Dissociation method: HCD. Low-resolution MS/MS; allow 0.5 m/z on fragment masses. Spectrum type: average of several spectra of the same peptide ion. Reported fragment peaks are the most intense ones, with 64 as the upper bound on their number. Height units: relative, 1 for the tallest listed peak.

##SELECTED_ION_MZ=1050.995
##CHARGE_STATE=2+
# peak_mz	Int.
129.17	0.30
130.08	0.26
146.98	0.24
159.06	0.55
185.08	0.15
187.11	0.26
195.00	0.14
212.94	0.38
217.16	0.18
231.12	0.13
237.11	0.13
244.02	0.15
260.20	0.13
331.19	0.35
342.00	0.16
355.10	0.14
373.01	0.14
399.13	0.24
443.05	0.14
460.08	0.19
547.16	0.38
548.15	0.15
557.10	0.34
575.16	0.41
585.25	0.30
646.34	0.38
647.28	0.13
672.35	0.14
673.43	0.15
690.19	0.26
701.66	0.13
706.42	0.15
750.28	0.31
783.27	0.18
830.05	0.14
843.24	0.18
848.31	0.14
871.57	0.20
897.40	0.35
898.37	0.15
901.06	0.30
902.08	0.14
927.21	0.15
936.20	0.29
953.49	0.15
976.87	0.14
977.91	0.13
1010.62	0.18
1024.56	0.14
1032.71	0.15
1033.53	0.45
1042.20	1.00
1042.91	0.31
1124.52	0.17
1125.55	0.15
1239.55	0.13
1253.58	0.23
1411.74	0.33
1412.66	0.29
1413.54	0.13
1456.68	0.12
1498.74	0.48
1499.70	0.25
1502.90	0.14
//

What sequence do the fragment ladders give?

Charge 2+ and m/z 1050.995 put the neutral mass of the precursor at 2099.975 Da.

y ladder from the C-terminus, baseline water + proton = 19.018:
y1 146.98: +127.96 = K/Q
y2 260.20: +113.22 = L/I
y3 331.19: +70.99 = A
y4 460.08: +128.89 = E
y5 547.16: +87.08 = S
y6 646.34: +99.18 = V
y7 783.27: +136.93 = H
y8 897.40: +114.13 = N
y9 1010.62: +113.22 = L/I
y10 1124.52: +113.90 = N
y11 1253.58: +129.06 = E
y13 1411.74: +158.16 = a gap consistent with A + S, or G + T
y14 1498.74: +87.00 = S
Intact peptide (MH+) less the final y ion: 602.24 = an unread stretch

b ions read from the N-terminal end; the starting point is a proton (1.007):
b2 231.12: +230.11 = a gap consistent with D + D, or E + T, or M + V
b? 690.19: +459.07 = an unread stretch
b? 848.31: +158.12 = a gap consistent with A + S, or G + T

The complement of y 1498.74 lies 372.13 from b 231.12: possibly W + W

These steps get as far as <230.11><372.13>S<158.12>ENLNHVSEAL(K/Q), leaving the gaps open. Mass does not tell L from I, so L stands for either.

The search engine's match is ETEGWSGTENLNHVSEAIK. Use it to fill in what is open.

ET accounts for the 230.11 gap (calc. 230.090).
EGW accounts for the 372.13 gap (calc. 372.143).
GT accounts for the 158.12 gap (calc. 158.069).
Its calculated mass is 2099.976 Da, and the precursor gives 2099.975.

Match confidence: 99%
Labelled peaks: 146.98 y1, 260.20 y2, 331.19 y3, 460.08 y4, 547.16 y5, 646.34 y6, 783.27 y7, 897.40 y8, 1010.62 y9, 1124.52 y10, 1253.58 y11, 1411.74 y13, 706.42 y13++, 1498.74 y14, 750.28 y14++, 871.57 y16++, 231.12 b2, 690.19 b6, 848.31 b8, 129.17 y1-H2O, 212.94 b2-H2O, 342.00 b3-H2O, 399.13 b4-H2O, 585.25 b5-H2O, 672.35 b6-H2O, 575.16 a5, 1042.20 prec-H2O++, 1042.91 prec-NH3++, 159.06 imm. W, 548.15 y5 isotope, 647.28 y6 isotope, 898.37 y8 isotope, 1412.66 y13 isotope, 1499.70 y14 isotope